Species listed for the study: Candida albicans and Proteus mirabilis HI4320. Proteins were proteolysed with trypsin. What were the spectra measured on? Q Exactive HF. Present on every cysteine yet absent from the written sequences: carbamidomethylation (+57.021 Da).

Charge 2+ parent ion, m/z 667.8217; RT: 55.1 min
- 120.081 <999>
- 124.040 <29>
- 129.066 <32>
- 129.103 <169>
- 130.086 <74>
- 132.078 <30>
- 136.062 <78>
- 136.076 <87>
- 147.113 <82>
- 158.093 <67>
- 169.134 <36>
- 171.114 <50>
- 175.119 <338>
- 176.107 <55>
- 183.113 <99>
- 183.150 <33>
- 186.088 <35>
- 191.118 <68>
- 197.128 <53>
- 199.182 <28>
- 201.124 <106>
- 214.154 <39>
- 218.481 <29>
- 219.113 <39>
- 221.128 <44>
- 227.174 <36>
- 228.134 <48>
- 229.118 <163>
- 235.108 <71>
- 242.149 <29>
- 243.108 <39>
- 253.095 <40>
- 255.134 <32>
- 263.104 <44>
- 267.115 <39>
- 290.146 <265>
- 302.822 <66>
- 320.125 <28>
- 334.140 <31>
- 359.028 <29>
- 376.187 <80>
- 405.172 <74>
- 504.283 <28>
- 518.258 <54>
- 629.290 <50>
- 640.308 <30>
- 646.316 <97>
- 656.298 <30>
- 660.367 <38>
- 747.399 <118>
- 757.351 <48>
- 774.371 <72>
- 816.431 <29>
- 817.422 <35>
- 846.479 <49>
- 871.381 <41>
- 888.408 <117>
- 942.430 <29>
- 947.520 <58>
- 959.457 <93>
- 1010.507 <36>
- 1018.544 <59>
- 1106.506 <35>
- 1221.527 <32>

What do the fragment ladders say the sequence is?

The 2+ precursor at m/z 667.8217 corresponds to a neutral mass of 1333.629 Da.

For the y series, read from the C-terminus and start from water plus a proton (19.018):
y1 175.119: +156.101 = R
y2 290.146: +115.027 = D
y3 405.172: +115.026 = D
y4 518.258: +113.086 = L/I
y5 646.316: +128.058 = Q
y6 774.371: +128.055 = Q
y7 888.408: +114.037 = N
y8 959.457: +71.049 = A
y9 1106.506: +147.049 = F
Subtract the last y ion from the whole peptide (MH+): 228.13 = a gap that could be D + L/I, or E + V

With a proton (1.007) as the starting point, the b ladder from the N-terminus reads:
b2 229.118: +228.111 = a gap that could be D + L/I, or E + V, or M + P
b3 376.187: +147.069 = F

Result: <228.111>FANQQLDDR, incomplete where a mass is shown. L = Leu or Ile.

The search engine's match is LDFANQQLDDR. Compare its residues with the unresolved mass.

228.111: LD, 228.111 by calculation
The peptide's calculated mass is 1333.626 Da.

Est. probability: 99%
Fragment assignments: 120.081 (imm F), 158.093 (y1-NH3), 175.119 (y1), 186.088 (internal-AN), 191.118 (internal-FA-CO), 201.124 (a2), 214.154 (internal-QL-CO), 219.113 (internal-FA), 229.118 (b2), 235.108 (internal-DF-CO), 242.149 (internal-QL), 243.108 (internal-NQ), 263.104 (internal-DF), 290.146 (y2), 334.140 (internal-DFA), 376.187 (b3), 405.172 (y3), 518.258 (y4), 629.290 (y5-NH3), 646.316 (y5), 757.351 (y6-NH3), 774.371 (y6), 871.381 (y7-NH3), 888.408 (y7), 942.430 (y8-NH3), 959.457 (y8), 1106.506 (y9)